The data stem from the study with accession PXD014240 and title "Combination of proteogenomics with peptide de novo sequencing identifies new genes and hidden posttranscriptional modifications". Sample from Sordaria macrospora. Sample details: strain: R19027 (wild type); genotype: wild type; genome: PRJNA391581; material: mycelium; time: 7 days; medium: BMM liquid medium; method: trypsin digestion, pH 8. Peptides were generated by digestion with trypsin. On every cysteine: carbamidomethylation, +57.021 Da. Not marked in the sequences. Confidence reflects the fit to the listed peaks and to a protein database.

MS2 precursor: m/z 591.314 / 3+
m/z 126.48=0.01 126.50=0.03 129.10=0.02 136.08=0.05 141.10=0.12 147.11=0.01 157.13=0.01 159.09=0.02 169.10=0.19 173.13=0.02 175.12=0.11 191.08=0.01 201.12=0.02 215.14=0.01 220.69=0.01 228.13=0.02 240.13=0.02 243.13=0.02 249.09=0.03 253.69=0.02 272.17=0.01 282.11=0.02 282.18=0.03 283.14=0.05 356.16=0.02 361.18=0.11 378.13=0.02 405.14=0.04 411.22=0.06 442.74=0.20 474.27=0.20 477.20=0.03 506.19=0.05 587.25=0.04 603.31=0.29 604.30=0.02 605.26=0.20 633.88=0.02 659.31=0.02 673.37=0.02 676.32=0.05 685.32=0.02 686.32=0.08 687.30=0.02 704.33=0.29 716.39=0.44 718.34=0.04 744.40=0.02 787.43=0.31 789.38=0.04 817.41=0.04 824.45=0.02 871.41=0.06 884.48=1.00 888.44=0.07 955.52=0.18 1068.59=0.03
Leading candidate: VTM(ox)EQVLAPAIELGER
Estimated confidence: firm
Lower-ranked matches: none close
Calculated mass: 1770.9186 Da; Bonds covered: 12 of 15; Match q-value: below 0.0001; Protein: Lincomycin-condensing protein lmbA (SMACR_04456, A0A8S8ZUP2); Location: 152-167; Taxon: Sordaria macrospora; Measured neutral mass: 1770.920 Da
Fragment annotation:
175.12 y1
361.18 y3
474.27 y4
603.31 y5
716.39 y6
787.43 y7
884.48 y8
442.74 y8²⁺
955.52 y9
1068.59 y10
201.12 b2
477.20 b4
605.26 b5
704.33 b6
817.41 b7
888.44 b8
587.25 b5-H2O
686.32 b6-H2O
687.30 b6-NH3
824.45 b8-CH4SO
871.41 b8-NH3
173.13 a2
141.10 internal AP-CO
169.10 internal AP
215.14 internal IE-CO
228.13 internal QV
240.13 internal APA
243.13 internal IE
249.09 internal TM(ox)
282.18 internal LAP
378.13 internal TM(ox)E
405.14 internal M(ox)EQ
411.22 internal PAIE
506.19 internal TM(ox)EQ